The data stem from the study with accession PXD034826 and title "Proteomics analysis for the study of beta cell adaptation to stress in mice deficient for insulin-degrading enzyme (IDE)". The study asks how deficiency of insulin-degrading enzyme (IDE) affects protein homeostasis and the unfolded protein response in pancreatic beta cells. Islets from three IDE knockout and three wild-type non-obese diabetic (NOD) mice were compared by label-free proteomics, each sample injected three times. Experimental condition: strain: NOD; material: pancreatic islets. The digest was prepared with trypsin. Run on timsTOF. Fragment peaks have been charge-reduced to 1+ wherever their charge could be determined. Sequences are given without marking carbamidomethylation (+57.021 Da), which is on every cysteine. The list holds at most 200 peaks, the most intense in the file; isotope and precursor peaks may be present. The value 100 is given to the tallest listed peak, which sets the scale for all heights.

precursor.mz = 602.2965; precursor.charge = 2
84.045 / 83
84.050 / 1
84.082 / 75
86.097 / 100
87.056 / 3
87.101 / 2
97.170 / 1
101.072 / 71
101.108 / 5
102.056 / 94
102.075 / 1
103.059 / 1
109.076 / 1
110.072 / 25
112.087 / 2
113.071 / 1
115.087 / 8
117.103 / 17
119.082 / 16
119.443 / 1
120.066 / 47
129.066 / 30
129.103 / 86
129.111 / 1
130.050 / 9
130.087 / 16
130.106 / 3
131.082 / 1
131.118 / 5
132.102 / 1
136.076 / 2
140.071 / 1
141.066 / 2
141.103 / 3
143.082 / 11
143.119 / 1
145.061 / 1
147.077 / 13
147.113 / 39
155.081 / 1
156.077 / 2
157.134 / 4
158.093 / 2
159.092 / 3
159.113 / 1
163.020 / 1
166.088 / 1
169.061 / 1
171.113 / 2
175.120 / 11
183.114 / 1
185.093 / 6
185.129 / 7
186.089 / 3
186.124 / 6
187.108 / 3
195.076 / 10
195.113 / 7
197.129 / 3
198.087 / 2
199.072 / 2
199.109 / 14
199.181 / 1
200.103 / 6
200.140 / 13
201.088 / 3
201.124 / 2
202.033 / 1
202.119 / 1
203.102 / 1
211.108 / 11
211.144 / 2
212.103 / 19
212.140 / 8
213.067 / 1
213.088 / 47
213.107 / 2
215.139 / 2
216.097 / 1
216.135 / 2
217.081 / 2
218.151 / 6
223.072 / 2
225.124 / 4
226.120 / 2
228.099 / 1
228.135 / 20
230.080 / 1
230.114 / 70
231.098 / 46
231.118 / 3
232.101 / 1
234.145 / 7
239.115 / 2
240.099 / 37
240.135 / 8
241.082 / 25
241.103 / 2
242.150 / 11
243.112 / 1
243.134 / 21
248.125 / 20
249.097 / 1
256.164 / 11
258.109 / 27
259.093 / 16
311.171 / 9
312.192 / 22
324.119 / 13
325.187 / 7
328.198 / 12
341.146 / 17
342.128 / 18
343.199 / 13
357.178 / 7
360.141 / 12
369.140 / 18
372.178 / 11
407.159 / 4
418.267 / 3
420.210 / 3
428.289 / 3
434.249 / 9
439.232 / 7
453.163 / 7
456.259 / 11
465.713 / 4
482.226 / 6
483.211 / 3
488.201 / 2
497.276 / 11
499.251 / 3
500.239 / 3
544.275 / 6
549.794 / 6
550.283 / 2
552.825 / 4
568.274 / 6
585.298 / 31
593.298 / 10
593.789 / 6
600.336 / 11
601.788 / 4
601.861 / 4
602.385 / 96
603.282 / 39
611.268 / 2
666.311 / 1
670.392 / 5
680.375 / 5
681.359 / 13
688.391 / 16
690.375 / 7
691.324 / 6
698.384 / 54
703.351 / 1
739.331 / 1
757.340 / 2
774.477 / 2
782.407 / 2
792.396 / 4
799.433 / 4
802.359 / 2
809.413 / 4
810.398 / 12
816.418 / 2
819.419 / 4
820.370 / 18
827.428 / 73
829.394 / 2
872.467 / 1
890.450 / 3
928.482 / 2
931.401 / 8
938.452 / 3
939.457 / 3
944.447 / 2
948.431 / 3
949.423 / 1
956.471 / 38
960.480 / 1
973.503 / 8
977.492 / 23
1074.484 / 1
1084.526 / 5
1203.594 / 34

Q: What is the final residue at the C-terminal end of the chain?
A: Residue: threonine (T).

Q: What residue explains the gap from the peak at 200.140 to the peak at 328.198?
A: The step is 128.058; glutamine (Q) has residue mass 128.059 and matches it.

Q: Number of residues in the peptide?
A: It has 10 residues.

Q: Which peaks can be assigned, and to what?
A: y1 = 120.066 | y2 = 248.125 | b2 = 200.140 | b3 = 328.198 | b4 = 456.259 | b5 = 585.298 | b6 = 698.384 | b7 = 827.428 | b8 = 956.471 | b9 = 1084.526 | y1-H2O = 102.056 | y2-H2O = 230.114 | y2-NH3 = 231.098 | y3-NH3 = 360.141 | y4-H2O = 488.201 | b2-NH3 = 183.114 | b3-NH3 = 311.171 | b4-NH3 = 439.232 | b5-NH3 = 568.274 | b6-H2O = 680.375 | b6-NH3 = 681.359 | b7-H2O = 809.413 | b7-NH3 = 810.398 | b8-H2O = 938.452 | b8-NH3 = 939.457 | a1 = 101.108 | a6 = 670.392 | a7 = 799.433 | a8 = 928.482 | precursor-H2O^2+ = 593.298 | precursor-NH3^2+ = 593.789 | precursor = 1203.594 | int ELE = 372.178 | int QQEL = 499.251 | int QELE = 500.239 | imm. E-H2O = 84.045 | imm. K-NH3 = 84.082 | imm. L/I = 86.097 | imm. Q = 101.072 | imm. L/I M+1 = 87.101 | imm. Q M+1 = 102.075 | y1-H2O M+1 = 103.059 | y2-H2O M+1 = 231.118 | y2-NH3 M+1 = 232.101

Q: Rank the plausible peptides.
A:
  KAQQELEEQT, probability 99%

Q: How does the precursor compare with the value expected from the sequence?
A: By calculation the m/z is 602.2962, which means an error of +0.5 ppm.

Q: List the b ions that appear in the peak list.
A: b2, b3, b4, b5, b6, b7, b8 and b9.